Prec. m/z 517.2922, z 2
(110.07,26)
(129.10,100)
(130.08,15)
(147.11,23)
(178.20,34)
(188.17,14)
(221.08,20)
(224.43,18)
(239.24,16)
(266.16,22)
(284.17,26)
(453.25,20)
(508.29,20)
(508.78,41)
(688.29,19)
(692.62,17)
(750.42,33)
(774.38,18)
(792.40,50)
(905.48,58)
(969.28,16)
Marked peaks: 110.07 Imm-H, 129.10 y1-H2O+, 130.08 y1-NH3+, 147.11 y1+, 266.16 y2-H2O+, 284.17 y2+, 453.25 y7++, 508.29 prec-H2O++, 508.78 prec-NH3++, 750.42 b6+, 774.38 y6-H2O+, 792.40 y6+, 905.48 y7+
Peptide: KLEELHHK
Confidence: 99%
Mods: none; Molecular formula: C46H76N14O13; Calculated mass: 1032.5716 Da; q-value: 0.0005; Taxon: Homo sapiens; Observed mass: 1032.570 Da

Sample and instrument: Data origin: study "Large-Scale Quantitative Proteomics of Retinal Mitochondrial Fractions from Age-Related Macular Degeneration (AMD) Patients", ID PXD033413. This sample is of Homo sapiens origin. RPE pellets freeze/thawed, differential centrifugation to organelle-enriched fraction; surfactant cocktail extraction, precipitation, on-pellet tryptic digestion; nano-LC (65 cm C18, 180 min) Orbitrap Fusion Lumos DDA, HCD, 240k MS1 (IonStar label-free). Conditions of this sample: material: retinal pigment epithelium, organelle-enriched fraction; clinical group: no AMD (Minnesota Grading System stage 1). Digestion enzyme: trypsin. The peptides were measured on Orbitrap Fusion Lumos.